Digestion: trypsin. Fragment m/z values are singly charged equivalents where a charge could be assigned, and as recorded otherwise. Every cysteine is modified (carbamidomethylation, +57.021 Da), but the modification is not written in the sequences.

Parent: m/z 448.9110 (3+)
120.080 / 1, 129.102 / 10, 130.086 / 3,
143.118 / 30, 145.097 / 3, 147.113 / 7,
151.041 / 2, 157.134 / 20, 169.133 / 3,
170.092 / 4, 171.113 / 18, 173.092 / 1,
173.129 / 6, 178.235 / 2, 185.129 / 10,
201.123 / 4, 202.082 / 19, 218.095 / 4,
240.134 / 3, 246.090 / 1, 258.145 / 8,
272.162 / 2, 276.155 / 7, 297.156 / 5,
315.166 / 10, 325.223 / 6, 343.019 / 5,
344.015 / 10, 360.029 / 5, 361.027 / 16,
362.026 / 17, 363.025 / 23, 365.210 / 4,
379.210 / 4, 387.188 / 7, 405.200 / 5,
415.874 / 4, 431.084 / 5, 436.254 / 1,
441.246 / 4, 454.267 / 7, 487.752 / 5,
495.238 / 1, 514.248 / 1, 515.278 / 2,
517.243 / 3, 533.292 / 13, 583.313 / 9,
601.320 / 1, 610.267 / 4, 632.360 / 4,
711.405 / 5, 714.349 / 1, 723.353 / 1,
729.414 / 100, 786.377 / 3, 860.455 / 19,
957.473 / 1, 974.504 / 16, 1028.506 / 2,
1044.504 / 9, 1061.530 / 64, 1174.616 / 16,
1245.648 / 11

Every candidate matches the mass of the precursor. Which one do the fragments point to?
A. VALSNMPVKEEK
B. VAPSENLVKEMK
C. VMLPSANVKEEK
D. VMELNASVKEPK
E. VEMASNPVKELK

It is A, VALSNMPVKEEK.

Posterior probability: 99%
Explained peaks: 129.102 [y(1)-H2O], 130.086 [y(1)-NH3], 143.118 [a(2)], 147.113 [y(1)], 157.134 [internal-AL-CO], 171.113 [b(2)], 173.129 [internal-LS-CO], 185.129 [internal-AL], 201.123 [internal-LS], 202.082 [internal-SN], 218.095 [internal-NM-CO], 246.090 [internal-NM], 258.145 [y(2)-H2O], 272.162 [internal-ALS], 276.155 [y(2)], 297.156 [internal-LSN-H2O], 315.166 [internal-LSN], 325.223 [internal-PVK], 365.210 [y(6)++], 387.188 [y(3)-H2O], 405.200 [y(3)], 454.267 [internal-PVKE], 487.752 [y(8)++], 515.278 [y(4)-H2O], 533.292 [y(4)], 632.360 [y(5)], 711.405 [y(6)-H2O], 729.414 [y(6)], 860.455 [y(7)], 957.473 [y(8)-NH3], 974.504 [y(8)], 1044.504 [y(9)-NH3], 1061.530 [y(9)], 1174.616 [y(10)], 1245.648 [y(11)]